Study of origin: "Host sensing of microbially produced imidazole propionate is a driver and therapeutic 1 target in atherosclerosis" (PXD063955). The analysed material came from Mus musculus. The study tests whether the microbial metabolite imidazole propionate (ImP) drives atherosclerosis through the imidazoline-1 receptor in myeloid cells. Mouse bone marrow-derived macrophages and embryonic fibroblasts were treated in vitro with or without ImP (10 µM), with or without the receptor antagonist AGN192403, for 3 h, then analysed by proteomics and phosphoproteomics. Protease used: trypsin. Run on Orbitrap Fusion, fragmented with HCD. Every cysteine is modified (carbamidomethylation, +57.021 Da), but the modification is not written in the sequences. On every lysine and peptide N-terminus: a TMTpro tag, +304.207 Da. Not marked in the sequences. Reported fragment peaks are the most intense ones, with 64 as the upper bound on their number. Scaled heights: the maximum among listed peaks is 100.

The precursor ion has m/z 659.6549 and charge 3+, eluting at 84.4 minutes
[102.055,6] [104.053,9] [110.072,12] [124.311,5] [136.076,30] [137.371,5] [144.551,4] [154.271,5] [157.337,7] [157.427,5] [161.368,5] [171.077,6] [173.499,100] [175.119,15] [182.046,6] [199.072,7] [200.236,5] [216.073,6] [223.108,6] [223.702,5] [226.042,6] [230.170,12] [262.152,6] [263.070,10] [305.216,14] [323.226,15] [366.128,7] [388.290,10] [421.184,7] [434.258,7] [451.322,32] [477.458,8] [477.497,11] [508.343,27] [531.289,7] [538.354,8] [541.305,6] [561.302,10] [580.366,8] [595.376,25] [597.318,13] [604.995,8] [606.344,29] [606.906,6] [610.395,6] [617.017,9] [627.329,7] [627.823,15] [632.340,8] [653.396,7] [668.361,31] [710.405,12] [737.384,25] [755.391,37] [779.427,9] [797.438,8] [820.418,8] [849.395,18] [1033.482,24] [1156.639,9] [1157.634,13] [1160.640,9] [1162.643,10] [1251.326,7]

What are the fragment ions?
451.322 = y(1) +K | 508.343 = y(2) +G | 595.376 = y(3) +S | 710.405 = y(4) +D | 797.438 = y(5) +S | 597.318 = b(2) +YE | 668.361 = b(3) +A | 755.391 = b(4) +S | 1033.482 = b(6) +YD | 779.427 = y(5)-H2O | 737.384 = b(4)-H2O | 102.055 = E immonium | 104.053 = M immonium | 136.076 = Y immonium | 305.216 = tag ion

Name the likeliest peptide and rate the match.
YEASYDM[+15.9949]SDSGK
How sure: firm

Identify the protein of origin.
ATP-dependent 6-phosphofructokinase, platelet type (Pfkp, Q9WUA3), residues 763 to 774.

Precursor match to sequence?
The calculated value is m/z 659.6516, and the resulting error is +5.0 ppm.